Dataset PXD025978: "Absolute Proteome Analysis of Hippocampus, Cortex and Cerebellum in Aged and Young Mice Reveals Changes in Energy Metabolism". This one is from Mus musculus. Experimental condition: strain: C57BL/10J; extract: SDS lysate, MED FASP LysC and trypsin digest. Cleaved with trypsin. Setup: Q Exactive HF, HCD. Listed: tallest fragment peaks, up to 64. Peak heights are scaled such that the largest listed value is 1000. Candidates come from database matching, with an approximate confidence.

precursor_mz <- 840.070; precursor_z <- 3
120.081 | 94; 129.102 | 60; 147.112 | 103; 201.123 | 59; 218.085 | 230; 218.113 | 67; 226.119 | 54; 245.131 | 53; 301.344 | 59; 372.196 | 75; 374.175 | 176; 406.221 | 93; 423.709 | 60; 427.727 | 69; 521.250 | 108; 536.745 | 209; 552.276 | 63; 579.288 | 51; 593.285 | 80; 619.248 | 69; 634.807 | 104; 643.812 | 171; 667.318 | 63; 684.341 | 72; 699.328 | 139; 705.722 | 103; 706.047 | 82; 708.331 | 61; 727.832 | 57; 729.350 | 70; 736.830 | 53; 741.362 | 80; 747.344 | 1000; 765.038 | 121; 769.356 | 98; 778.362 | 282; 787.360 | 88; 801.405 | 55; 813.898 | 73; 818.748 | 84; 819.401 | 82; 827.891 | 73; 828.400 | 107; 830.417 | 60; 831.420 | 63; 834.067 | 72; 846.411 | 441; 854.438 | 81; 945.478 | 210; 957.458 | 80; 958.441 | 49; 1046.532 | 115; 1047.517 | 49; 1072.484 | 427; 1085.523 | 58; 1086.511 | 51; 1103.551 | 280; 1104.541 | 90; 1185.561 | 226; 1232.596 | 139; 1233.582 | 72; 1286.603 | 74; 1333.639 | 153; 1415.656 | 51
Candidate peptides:
1. SRQPSGAGLCDITEGTVVPEDRCK: 99%
Mods: none
Explained intensity: 77%
Backbone bonds with an ion: 16 of 23
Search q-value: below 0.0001
Precursor neutral mass: 2517.188 Da
Order taken from the database: S1-Q3, P4-A7, P19-E20, R22-C23
Matched peaks: 747.34 [y6], 846.41 [y7], 1072.48 [b11], 778.36 [b16-H2O++], 1103.55 [y10], 1185.56 [b12], 945.48 [y8], 536.75 [b11++], 374.18 [y6++], 643.81 [b13++], 1333.64 [y12], 1232.60 [y11], 699.33 [b14-H2O++], 1046.53 [y9], 521.25 [y4], 828.40 [y7-H2O], 634.81 [b13-H2O++], 147.11 [y1], 406.22 [y3], 787.36 [b16++], 854.44 [b9], 741.36 [b8], 957.46 [b10], 593.29 [b12++], 372.20 [b3], 1286.60 [b13], 827.89 [b17-H2O++], 834.07 [precursor-H2O+++], 684.34 [b7], 427.73 [b9++], 552.28 [y10++], 667.32 [y12++], 708.33 [b14++], 129.10 [y1-H2O], 423.71 [y7++], 201.12 [int. TV], 1085.52 [y10-H2O], 727.83 [b15-H2O++], 226.12 [int. QP], 736.83 [b15++], 1086.51 [y10-NH3], 1415.66 [b14]